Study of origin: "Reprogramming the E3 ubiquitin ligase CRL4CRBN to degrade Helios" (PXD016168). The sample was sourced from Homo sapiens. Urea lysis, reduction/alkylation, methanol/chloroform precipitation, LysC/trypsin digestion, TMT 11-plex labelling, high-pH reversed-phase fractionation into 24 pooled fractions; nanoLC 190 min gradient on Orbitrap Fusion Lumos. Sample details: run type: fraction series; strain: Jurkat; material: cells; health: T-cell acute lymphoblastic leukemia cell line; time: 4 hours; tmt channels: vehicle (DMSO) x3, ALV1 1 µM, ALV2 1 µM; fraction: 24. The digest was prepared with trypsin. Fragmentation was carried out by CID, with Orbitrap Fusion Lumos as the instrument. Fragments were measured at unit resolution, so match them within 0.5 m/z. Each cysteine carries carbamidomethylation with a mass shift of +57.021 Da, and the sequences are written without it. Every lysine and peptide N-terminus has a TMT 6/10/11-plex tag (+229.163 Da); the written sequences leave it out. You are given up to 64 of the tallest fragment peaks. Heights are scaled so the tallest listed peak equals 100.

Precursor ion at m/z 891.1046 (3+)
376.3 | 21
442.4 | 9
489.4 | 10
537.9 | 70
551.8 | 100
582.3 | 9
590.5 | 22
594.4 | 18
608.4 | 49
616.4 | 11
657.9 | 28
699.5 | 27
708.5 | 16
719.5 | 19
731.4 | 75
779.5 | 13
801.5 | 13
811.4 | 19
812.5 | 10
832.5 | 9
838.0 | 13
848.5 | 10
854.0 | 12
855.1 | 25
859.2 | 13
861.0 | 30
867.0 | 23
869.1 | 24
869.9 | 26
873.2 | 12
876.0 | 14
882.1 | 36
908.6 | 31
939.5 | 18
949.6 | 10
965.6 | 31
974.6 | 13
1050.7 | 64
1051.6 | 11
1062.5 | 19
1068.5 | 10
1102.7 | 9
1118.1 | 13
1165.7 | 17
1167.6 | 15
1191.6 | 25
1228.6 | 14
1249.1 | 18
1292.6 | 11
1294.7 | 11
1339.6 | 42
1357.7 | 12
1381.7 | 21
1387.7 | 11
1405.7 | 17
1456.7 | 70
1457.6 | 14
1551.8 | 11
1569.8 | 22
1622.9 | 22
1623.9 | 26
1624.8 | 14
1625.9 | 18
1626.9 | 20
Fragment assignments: b2 442.4, b8²⁺ 551.8, b9²⁺ 608.4, b10²⁺ 657.9, b4 708.5, b5 779.5, y14²⁺ 854.0, b13²⁺ 867.0, y15²⁺ 882.1, b6 908.6, y8 939.5, b7 965.6, b15²⁺ 974.6, y9 1068.5, b8 1102.7, b18²⁺ 1118.1, b19²⁺ 1167.6, y10 1228.6, b20²⁺ 1249.1, y11 1357.7, y12 1456.7, y12 iso1 1457.6, y13 1569.8
First choice: VLHEAEGHIVT(+27.99)CETNTGEVYR (confidence 90%)
Elemental formula: C111[13C]4H180N31[15N]O39S; Theoretical neutral mass: 2670.2911 Da; Error: +0.3 ppm; Bonds covered: 15 of 20; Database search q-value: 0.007; Source protein: Small nuclear ribonucleoprotein Sm D3 (SNRPD3, P62318); Protein positions: 9-29; Neutral mass: 2670.292 Da; Order taken from the database: V1-L2, H3-E4, T14-N15, T16-E18